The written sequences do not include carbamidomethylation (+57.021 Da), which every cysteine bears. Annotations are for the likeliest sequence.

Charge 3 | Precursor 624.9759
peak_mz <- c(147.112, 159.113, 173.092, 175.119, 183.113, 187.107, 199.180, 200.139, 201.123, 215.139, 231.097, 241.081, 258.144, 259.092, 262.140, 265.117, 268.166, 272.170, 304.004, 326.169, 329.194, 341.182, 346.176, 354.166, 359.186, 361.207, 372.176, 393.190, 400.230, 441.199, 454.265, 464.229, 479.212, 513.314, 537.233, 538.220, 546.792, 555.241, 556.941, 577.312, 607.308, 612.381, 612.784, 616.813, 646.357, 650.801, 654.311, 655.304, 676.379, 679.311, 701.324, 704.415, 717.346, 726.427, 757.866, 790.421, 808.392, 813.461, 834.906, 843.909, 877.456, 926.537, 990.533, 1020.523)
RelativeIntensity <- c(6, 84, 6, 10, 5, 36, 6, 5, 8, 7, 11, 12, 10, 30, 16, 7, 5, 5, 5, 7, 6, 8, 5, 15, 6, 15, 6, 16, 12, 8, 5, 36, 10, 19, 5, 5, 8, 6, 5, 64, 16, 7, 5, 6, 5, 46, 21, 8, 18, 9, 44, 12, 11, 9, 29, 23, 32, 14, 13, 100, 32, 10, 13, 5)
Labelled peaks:
y1+ +R	175.119
y2+ +P	272.170
y5+ +CER	717.346
y10++	650.801
y11++ +T	701.324
y12++ +I	757.866
y13++ +T	808.392
y14++ +A	843.909
b2+ +SV	187.107
b3+ +A	258.144
y7-H2O++	464.229
y14-H2O++	834.906
b4-H2O+	341.182
b5-H2O+	454.265
a2+	159.113
int(AT)	173.092
int(TI)	215.139
Putative IDs:
- SVATITPEELDCERPR	confident, 99%
Modifications: only the fixed ones
Molecular formula: C77H129N23O29S
Calculated monoisotopic mass: 1871.9047 Da
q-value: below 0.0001
Taxon: Bos taurus
Neutral mass: 1871.906 Da
Residues whose order the peaks leave open: S1-V2, P7-D11, C12-R14
Apparently also in the isolation window: EELSNVLAAM(+15.99)R (2+), giving b2+ 259.092, b3+ 372.176, y3+ 393.190, y5+ 577.312, y6+ 676.379, y7+ 790.421, y8+ 877.456, y9+ 990.533

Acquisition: The origin of the sample is Bos taurus. Digestion protease: trypsin. Precursors were fragmented using HCD; instrument: Q Exactive.